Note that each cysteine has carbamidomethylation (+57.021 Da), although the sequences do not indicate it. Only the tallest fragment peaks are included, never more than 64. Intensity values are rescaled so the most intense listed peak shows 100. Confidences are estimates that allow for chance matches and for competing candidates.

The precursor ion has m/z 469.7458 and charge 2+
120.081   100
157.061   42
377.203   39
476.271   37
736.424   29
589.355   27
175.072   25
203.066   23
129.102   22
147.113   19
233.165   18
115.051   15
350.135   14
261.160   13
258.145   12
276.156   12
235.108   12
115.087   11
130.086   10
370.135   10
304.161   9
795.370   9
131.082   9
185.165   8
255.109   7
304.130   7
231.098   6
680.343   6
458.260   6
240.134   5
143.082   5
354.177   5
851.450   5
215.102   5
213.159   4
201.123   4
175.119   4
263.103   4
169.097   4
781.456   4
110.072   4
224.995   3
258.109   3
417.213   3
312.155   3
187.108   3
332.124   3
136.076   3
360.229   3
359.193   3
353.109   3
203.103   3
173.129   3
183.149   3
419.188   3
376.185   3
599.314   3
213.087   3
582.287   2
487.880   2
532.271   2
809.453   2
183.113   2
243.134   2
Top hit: SDFLVTEK
Confidence: 99%
Intensity explained: 70% | Bond coverage: 7 of 7 | Order taken from the database: none
Identified fragments: Imm-F (120.08); y1-H2O (129.10); y1-NH3 (130.09); y1 (147.11); VT-CO internal (173.13); a2 (175.07); VT-H2O internal (183.11); LV-CO internal (185.17); VT internal (201.12); b2 (203.07); TE-CO internal (203.10); TE-H2O internal (213.09); LV internal (213.16); TE internal (231.10); FL-CO internal (233.17); DF-CO internal (235.11); y2-H2O (258.15); FL internal (261.16); DF internal (263.10); y2 (276.16); b3-H2O (332.12); b3 (350.14); y3-H2O (359.19); FLV internal (360.23); DFL internal (376.19); y3 (377.20); y4-H2O (458.26); y4 (476.27); y5 (589.36); y6 (736.42); y7 (851.45)

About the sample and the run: The study asks how loss of mitochondrial tRNA and ribosomal protein genes has reshaped the mitochondrial translation machinery, by comparing proteomes of purified mitochondria, purified chloroplasts and total leaf tissue across flowering plants with different mitochondrial gene content. Two biological replicates were taken per species and sample type. This subset holds the Arabidopsis thaliana purified chloroplast replicates. Percoll-gradient chloroplasts from rosette leaves; lysis with PreOmics iST buffer, S-trap trypsin digestion; nanoLC (EASY-nLC 1200, Aurora 25 cm C18, 160 min gradient) on Q Exactive HF, positive ESI, data-dependent top-12 MS/MS; label-free quantification. Sample details: organism: Arabidopsis thaliana; strain: Col-0; material: purified chloroplasts from rosette leaves; time: about 9 weeks after sowing; medium: potting mix, short day (10 h light); extract: PreOmics iST lysis, S-trap tryptic digest. Cleavage enzyme: trypsin. The fragmentation method was HCD, and the measurements were made on Q Exactive HF.